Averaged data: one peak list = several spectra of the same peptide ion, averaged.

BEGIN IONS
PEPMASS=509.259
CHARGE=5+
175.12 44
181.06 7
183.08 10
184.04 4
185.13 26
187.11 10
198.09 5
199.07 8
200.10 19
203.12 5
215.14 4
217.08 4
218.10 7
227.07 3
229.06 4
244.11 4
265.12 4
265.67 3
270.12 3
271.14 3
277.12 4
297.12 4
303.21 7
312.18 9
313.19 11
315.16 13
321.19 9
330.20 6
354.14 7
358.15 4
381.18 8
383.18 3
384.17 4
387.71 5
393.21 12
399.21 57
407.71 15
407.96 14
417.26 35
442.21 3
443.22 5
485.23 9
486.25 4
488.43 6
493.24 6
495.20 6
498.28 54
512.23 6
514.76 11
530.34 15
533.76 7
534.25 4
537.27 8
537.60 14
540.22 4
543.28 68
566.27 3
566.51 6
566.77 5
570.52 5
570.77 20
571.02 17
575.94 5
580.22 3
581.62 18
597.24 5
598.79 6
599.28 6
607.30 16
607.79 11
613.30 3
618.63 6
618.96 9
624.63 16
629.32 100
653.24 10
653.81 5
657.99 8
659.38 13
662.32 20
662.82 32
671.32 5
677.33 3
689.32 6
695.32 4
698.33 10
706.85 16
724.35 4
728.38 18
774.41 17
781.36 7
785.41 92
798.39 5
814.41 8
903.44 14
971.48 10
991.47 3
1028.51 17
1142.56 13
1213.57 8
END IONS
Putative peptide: VTESLQAC[Carbamidomethyl]KLAQANGWGVMVSHR (prob. 99%)
Elemental formula: C108H176N34O33S2 | Calculated monoisotopic mass: 2541.2580 Da | Share of listed intensity explained: 54% | Protein match: Alpha-enolase (ENO1, P06733) | Protein's organism: Homo sapiens | Order not shown by the fragments: V1-L10
Ions assigned: y1 +R 175.12, y2 +H 312.18, y3 +S 399.21, y3++ 200.10, y4 +V 498.28, y5 +M 629.32, y5++ 315.16, y6 +V 728.38, y7 +G 785.41, y7++ 393.21, y8 +W 971.48, y8++ 486.25, y9 +G 1028.51, y9++ 514.76, y10 +N 1142.56, y11 +A 1213.57, y11++ 607.30, y12++ +Q 671.32, y13++ +A 706.85, y11-NH3++ 598.79, y12-H2O++ 662.32, y12-NH3++ 662.82, y13-NH3++ 698.33, int LA 185.13, int VS 187.11, int ES-H2O 199.07, int ES 217.08, int GW 244.11, int AQA 271.14, int LQA 313.19, int NGW 358.15, y11-NH3++ isotope 599.28, y11++ isotope 607.79

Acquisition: Derived from Homo sapiens. The fragmentation method was HCD.